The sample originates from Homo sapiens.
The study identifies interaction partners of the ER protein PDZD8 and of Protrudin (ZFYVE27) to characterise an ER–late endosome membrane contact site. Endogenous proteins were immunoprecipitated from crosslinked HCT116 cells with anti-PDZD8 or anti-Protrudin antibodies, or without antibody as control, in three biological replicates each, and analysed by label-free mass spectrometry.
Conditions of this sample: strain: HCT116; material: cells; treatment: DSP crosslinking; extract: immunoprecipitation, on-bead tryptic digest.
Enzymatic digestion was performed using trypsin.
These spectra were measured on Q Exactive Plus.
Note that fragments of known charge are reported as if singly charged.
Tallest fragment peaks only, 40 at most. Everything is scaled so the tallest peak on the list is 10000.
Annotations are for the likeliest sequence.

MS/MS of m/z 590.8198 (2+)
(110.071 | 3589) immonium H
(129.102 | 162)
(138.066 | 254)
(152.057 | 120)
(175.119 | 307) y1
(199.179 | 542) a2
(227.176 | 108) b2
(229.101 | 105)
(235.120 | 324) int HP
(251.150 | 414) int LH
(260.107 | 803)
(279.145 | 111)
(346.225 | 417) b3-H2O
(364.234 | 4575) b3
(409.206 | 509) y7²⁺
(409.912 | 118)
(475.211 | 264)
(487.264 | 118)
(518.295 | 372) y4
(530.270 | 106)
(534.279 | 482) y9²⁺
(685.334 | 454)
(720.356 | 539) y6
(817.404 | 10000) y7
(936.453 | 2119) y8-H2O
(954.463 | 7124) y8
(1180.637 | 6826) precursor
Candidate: ILHPSDELTR
ID confidence: 99%
Other possibilities: -
PTMs: none | Formula: C51H85N15O17 | Calculated mass: 1179.6248 Da | Precursor error: +0.2 ppm | Matched intensity: 94% | Observed mass: 1179.625 Da | Order not shown by the fragments: S5-D6, E7-T9